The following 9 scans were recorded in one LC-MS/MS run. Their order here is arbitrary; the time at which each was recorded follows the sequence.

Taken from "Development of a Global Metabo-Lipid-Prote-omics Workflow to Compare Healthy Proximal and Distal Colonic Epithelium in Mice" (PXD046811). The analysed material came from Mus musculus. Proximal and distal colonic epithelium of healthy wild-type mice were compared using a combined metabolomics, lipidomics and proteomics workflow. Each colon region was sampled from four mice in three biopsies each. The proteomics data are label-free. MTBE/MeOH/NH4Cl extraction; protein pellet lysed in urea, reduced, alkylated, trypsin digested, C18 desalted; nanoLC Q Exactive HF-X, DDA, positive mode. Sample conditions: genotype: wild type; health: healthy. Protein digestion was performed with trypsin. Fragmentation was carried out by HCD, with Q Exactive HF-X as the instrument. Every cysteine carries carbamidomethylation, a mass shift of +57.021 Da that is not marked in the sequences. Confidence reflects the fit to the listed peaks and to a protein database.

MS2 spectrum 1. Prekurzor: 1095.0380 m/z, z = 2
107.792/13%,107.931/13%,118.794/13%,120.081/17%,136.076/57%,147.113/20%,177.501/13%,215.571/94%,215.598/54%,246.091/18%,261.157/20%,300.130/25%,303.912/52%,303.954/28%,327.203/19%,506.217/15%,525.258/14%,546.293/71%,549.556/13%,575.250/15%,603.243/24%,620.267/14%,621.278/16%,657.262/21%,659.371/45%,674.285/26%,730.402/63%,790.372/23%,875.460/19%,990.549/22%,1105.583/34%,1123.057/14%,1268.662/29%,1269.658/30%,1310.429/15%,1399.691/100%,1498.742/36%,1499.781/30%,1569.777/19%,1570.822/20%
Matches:
- LDYNNAVMYDFLALGDINK | 99%
Peak annotations: y(1) +K (147.113) | y(2) +N (261.157) | y(5) +GDI (546.293) | y(6) +L (659.371) | y(7) +A (730.402) | y(9) +FL (990.549) | y(10) +D (1105.583) | y(11) +Y (1268.662) | y(12) +M (1399.691) | y(13) +V (1498.742) | y(14) +A (1569.777) | b(4) (506.217) | b(5) +N (620.267) | b(7) +AV (790.372) | b(5)-17 (603.243) | b(6)-17 (674.285) | int. NNA (300.130) | imm F (120.081) | imm Y (136.076) | y(11) M+1 (1269.658)
Recorded at 119.0 min

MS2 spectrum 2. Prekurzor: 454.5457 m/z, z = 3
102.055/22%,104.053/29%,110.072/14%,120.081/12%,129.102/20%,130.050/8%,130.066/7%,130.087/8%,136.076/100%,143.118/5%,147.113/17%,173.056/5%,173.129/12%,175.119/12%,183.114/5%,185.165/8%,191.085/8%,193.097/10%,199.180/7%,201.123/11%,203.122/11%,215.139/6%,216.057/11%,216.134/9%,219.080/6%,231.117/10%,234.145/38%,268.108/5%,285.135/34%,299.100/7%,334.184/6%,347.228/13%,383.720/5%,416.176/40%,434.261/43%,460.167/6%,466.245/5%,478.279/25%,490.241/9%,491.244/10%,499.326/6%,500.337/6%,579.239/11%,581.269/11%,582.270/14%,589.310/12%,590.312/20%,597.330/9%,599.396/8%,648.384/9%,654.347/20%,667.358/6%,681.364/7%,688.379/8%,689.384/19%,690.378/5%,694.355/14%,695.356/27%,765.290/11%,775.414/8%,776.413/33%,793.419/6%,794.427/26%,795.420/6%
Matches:
- FHMYEGYSLSK | 99%
Peak annotations: y(1) +K (147.113) | y(2) +S (234.145) | y(3) +L (347.228) | y(4) +S (434.261) | y(5) +Y (597.330) | y(6) +G (654.347) | b(2) +FH (285.135) | b(3) +M (416.176) | b(4) +Y (579.239) | y(1)-18 (129.102) | y(1)-17 (130.087) | y(2)-18 (216.134) | int. SL-28 (173.129) | int. SL-18 (183.114) | int. SL (201.123) | imm E (102.055) | imm M (104.053) | imm H (110.072) | imm F (120.081) | imm Y (136.076)
Recorded at 62.3 min

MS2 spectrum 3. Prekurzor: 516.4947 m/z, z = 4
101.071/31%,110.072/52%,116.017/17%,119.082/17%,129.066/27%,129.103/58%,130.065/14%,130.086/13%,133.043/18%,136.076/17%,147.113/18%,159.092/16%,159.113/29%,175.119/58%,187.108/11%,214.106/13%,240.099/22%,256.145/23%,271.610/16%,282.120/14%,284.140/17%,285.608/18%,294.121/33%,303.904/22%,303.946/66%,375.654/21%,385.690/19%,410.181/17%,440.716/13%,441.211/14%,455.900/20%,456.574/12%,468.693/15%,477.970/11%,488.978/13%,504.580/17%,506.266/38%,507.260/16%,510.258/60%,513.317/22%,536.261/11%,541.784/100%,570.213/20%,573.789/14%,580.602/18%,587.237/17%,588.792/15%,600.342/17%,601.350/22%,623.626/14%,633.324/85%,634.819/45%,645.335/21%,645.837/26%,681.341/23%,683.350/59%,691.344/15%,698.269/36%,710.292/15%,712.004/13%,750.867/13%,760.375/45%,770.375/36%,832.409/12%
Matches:
- SGHQCQPWALQHPHSHR | 99%
Peak annotations: y(1) +R (175.119) | y(4) +HSH (536.261) | y(5) +P (633.324) | y(6) +H (770.375) | y(6)(2+) (385.690) | y(8)(2+) +LQ (506.266) | y(9)(2+) +A (541.784) | y(10)(2+) +W (634.819) | y(11)(2+) +P (683.350) | y(11)(3+) (455.900) | b(3) +SGH (282.120) | b(4) +Q (410.181) | b(5) +C (570.213) | b(5)(2+) (285.608) | b(6) +Q (698.269) | y(7)-18(2+) (440.716) | y(7)-17(2+) (441.211) | int. PW-28 (256.145) | int. PW (284.140) | imm Q (101.071) | imm H (110.072) | imm C(cam) (133.043) | imm W (159.092)
Recorded at 30.5 min

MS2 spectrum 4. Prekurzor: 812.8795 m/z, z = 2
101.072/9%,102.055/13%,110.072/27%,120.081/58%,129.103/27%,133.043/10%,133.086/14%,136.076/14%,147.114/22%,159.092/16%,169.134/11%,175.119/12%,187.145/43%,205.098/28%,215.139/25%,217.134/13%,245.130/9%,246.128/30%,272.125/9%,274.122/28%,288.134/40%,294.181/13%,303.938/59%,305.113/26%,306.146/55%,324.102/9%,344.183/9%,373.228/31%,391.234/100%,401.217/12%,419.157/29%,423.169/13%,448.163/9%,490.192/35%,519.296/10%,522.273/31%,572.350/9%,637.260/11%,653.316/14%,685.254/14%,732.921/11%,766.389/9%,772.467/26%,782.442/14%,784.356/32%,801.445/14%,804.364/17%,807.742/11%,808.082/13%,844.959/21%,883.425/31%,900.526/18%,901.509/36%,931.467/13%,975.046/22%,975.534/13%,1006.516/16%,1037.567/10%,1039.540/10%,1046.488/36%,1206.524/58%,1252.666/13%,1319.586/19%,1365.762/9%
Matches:
- FGTICYVMMMPFK | 90%
Peak annotations: y(1) +K (147.114) | y(2) +F (294.181) | y(3) +P (391.234) | y(4) +M (522.273) | y(5) +M (653.316) | y(6) +M (784.356) | y(7) +V (883.425) | y(8) +Y (1046.488) | y(9) +C (1206.524) | b(2) +FG (205.098) | b(3) +T (306.146) | y(1)-18 (129.103) | b(3)-18 (288.134) | b(4)-18 (401.217) | prec-17(2+) (804.364) | int. TI-28 (187.145) | int. TI (215.139) | int. PF-28 (217.134) | int. PF (245.130) | int. IC-28 (246.128) | int. IC (274.122) | int. CY (324.102) | int. CYV (423.169) | imm F (120.081) | imm C(cam) (133.043) | imm Y (136.076)
Recorded at 111.5 min

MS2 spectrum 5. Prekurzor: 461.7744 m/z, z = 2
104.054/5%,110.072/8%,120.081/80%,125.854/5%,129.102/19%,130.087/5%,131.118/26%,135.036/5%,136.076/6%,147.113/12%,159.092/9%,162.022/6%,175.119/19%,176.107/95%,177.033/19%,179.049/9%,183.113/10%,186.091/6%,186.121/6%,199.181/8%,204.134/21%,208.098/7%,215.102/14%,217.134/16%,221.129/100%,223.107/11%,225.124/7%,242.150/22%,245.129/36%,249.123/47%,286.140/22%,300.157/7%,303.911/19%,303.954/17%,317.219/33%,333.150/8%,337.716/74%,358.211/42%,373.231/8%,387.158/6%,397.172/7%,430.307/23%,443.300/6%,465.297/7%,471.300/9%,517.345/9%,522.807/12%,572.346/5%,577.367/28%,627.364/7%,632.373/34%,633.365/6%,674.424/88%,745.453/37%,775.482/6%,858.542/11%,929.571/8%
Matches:
- FTPFILGK | 99%
Peak annotations: y(1) +K (147.113) | y(2) +G (204.134) | y(3) +L (317.219) | y(4) +I (430.307) | y(5) +F (577.367) | y(6) +P (674.424) | y(6)(2+) (337.716) | b(2) +FT (249.123) | y(1)-18 (129.102) | y(1)-17 (130.087) | a(2) (221.129) | int. PF-28 (217.134) | int. PF (245.129) | int. PFI (358.211) | int. PFIL (471.300) | imm F (120.081)
Probable co-eluting peptide: LQVDALIDTIKR [z=3] - y(1) (175.119) | b(2) (242.150) | y(4) (517.345) | y(5) (632.373) | y(6) (745.453) | y(7) (858.542)
Recorded at 87.4 min

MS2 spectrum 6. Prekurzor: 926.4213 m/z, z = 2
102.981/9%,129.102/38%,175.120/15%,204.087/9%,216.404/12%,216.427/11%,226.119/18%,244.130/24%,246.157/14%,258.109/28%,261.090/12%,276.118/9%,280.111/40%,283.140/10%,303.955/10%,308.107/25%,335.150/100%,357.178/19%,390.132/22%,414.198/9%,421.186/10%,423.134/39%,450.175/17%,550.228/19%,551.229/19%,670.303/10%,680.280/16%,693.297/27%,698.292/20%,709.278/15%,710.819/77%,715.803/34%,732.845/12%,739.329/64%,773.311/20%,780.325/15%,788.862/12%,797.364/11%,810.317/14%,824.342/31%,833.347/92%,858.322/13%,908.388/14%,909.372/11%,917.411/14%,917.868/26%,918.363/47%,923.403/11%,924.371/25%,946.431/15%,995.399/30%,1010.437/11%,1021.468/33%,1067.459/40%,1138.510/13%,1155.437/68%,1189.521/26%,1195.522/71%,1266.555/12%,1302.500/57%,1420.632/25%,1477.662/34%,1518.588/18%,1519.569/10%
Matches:
- TSSVGPGAGAGSVMGCTEAR | 99%
Peak annotations: y(1) +R (175.120) | y(2) +A (246.157) | y(6) (693.297) | y(7) +M (824.342) | y(8) +V (923.403) | y(9) +S (1010.437) | y(10) +G (1067.459) | y(11) +A (1138.510) | y(12) +G (1195.522) | y(13) +A (1266.555) | y(15) +PG (1420.632) | y(15)(2+) (710.819) | y(16)(2+) +G (739.329) | y(17)(2+) +V (788.862) | b(3) +TSS (276.118) | b(17) (1477.662) | b(3)-18 (258.109) | b(4)-18 (357.178) | b(5)-18 (414.198) | prec-18(2+) (917.411) | int. PGA (226.119) | int. SVG (244.130) | int. GPGA (283.140)
Probable co-eluting peptide: CFDKFCANTCVDCR [z=2] - b(2) (308.107) | y(2) (335.150) | b(3) (423.134) | y(3) (450.175) | b(4) (551.229) | b(5) (698.292) | y(5) (709.278) | b(6) (858.322) | y(7) (924.371) | y(8) (995.399) | y(9) (1155.437) | y(10) (1302.500) | b(12) (1518.588)
Recorded at 53.7 min

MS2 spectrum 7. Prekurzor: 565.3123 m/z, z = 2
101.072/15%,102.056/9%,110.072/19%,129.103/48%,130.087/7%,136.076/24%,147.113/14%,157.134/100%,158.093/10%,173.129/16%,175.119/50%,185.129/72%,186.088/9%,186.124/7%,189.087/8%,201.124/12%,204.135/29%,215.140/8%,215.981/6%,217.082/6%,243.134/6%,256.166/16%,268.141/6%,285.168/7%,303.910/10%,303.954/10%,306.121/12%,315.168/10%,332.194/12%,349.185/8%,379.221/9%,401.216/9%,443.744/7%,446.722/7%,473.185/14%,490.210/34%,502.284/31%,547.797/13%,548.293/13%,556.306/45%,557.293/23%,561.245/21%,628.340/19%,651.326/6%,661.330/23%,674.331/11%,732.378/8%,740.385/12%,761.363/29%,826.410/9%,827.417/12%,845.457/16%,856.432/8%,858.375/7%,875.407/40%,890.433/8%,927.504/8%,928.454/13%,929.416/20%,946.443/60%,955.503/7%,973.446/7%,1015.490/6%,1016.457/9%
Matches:
- QRLTEPMVR | 99%
Peak annotations: y(1) +R (175.119) | y(4) +PMV (502.284) | y(6) +TE (732.378) | y(7) +L (845.457) | b(2) +QR (285.168) | b(5) +LTE (628.340) | b(7) +PM (856.432) | b(8) +V (955.503) | y(1)-17 (158.093) | y(4)-17(2+) (243.134) | b(2)-17 (268.141) | a(1) (101.072) | a(8) (927.504) | prec-18(2+) (556.306) | imm E (102.056)
Recorded at 41.6 min

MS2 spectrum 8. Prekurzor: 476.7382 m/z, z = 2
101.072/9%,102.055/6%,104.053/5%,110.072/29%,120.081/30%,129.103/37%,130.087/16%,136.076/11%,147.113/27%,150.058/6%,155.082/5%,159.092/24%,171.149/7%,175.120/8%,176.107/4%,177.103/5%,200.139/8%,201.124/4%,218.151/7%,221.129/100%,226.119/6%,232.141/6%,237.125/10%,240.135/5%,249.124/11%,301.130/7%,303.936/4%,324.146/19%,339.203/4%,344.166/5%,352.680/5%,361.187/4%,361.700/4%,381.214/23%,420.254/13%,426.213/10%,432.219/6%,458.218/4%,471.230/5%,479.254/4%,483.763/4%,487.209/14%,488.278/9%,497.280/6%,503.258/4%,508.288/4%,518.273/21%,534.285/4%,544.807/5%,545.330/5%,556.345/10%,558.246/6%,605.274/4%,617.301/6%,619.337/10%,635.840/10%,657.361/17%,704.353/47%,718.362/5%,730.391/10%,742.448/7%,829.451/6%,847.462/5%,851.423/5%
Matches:
- TFGEEIEK | 90%
Peak annotations: y(1) +K (147.113) | y(4) +EIE (518.273) | y(6) +GE (704.353) | y(6)(2+) (352.680) | y(7) +F (851.423) | y(7)(2+) (426.213) | b(2) +TF (249.124) | y(1)-18 (129.103) | y(1)-17 (130.087) | y(6)-17(2+) (344.166) | a(2) (221.129) | imm E (102.055) | imm F (120.081)
Recorded at 66.4 min

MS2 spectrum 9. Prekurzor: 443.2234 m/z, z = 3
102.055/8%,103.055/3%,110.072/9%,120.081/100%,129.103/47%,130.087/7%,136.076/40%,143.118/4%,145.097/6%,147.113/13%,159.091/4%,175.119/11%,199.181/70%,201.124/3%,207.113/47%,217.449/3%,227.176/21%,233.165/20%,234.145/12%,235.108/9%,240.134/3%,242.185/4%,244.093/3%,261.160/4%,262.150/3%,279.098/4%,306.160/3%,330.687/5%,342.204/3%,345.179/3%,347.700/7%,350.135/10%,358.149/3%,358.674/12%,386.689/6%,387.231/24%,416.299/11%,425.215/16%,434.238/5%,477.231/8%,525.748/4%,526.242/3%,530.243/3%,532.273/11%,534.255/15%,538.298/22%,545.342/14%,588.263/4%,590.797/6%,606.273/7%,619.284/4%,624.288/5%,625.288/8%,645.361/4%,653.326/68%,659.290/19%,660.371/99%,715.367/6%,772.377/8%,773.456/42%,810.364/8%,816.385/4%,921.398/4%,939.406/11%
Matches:
- FLKEGFENESK | 99%
Peak annotations: y(1) +K (147.113) | y(2) +S (234.145) | y(4) +NE (477.231) | y(5) +E (606.273) | y(7) +GF (810.364) | y(8) +E (939.406) | y(9)(2+) +K (534.255) | y(10)(2+) +L (590.797) | b(2) +FL (261.160) | y(1)-18 (129.103) | y(1)-17 (130.087) | y(3)-18 (345.179) | y(5)-18 (588.263) | y(8)-18 (921.398) | a(2) (233.165) | imm E (102.055) | imm F (120.081)
Recorded at 45.6 min